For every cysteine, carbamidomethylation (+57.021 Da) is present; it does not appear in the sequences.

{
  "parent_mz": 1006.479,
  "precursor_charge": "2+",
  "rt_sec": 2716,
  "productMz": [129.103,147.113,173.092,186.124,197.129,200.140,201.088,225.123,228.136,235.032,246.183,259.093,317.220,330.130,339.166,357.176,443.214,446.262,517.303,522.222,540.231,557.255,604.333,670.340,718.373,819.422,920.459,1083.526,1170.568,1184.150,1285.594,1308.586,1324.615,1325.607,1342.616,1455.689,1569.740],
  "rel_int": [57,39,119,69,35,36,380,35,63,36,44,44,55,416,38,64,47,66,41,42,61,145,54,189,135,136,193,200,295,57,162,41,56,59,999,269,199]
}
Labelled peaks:
y1	147.113
y2	246.183
y3	317.220
y4	446.262
y5	517.303
y6	604.333
y7	718.373
y8	819.422
y9	920.459
y10	1083.526
y11	1170.568
y12	1285.594
y13	1342.616
y14	1455.689
y15	1569.740
b2	201.088
b3	330.130
b4	443.214
b5	557.255
b6	670.340
y1-H2O	129.103
y13-H2O	1324.615
y13-NH3	1325.607
b5-NH3	540.231
a2	173.092
internal LN-CO	200.140
internal LN	228.136
internal EE	259.093
internal ELN-H2O	339.166
internal ELN	357.176
Ranked matches:
1) AEELNLGDSYTTNSAEAVK (confident)
Mods: none
Molecular formula: C84H134N22O35
Monoisotopic mass: 2010.9382 Da
Bond coverage: 17 of 18
From protein: prephenate dehydrogenase (tyrC, Q57AR6)
Stretches of unproven order: A1-E2

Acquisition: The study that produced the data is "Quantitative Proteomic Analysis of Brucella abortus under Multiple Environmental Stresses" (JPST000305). Organism of origin: Brucella abortus. Sample conditions: strain: 104-M; material: cells. The protease used was trypsin. MS used: Q Exactive.